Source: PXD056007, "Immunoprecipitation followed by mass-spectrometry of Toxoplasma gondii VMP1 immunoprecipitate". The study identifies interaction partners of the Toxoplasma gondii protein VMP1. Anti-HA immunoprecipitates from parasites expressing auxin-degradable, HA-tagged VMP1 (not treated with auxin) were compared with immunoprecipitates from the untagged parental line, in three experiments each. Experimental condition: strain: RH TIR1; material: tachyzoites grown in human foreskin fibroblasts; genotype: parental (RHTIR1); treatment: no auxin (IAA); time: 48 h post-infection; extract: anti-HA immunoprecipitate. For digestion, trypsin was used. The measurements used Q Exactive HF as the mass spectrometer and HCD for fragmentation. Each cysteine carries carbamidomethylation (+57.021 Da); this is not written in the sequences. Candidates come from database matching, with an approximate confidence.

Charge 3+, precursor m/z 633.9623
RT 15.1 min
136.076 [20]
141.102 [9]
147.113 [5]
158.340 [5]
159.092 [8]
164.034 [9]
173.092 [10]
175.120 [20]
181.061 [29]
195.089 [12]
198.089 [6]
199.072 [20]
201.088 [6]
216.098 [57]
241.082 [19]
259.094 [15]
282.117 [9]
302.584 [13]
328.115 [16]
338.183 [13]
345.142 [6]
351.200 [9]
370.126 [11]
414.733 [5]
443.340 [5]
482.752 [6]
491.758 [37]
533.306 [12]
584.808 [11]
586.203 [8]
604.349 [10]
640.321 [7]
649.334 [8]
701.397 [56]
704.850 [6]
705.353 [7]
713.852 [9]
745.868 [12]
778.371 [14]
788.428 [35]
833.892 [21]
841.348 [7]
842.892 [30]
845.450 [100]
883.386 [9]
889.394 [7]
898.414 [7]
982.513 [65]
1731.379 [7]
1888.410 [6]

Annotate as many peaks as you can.
845.450 = y9, 982.513 = y10, 216.098 = b2, 701.397 = y7, 491.758 = y10++, 788.428 = y8, 842.892 = y16++, 833.892 = y16-H2O++, 175.120 = y1, 199.072 = b2-NH3, 241.082 = internal EE-H2O, 328.115 = b3-NH3, 259.094 = internal EE, 778.371 = y15++, 533.306 = y5, 195.089 = internal HG, 584.808 = y12++, 604.349 = y6, 713.852 = y14++, 351.200 = y7++, 586.203 = b5-NH3, 649.334 = y13++, 898.414 = y17-NH3++, 705.353 = y14-H2O++ isotope, 640.321 = y13-H2O++, 704.850 = y14-H2O++, 482.752 = y10-H2O++, 345.142 = b3, 198.089 = b2-H2O

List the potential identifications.
SQEEEESVHGSPAGTLSR
Posterior probability: 99%

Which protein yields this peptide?
non-specific serine/threonine protein kinase (BN1205_056070, B9QIR6), residues 516 to 533.

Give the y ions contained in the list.
y1, y5, y6, y7, y8, y9, y10, y12, y13, y14, y15 and y16.

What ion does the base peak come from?
Peak at m/z 845.450, assigned y9: the last 9 residues (GSPAGTLSR), charge 1+.

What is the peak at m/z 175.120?
It is y1 at m/z 175.120: the last residue (R), charge 1+.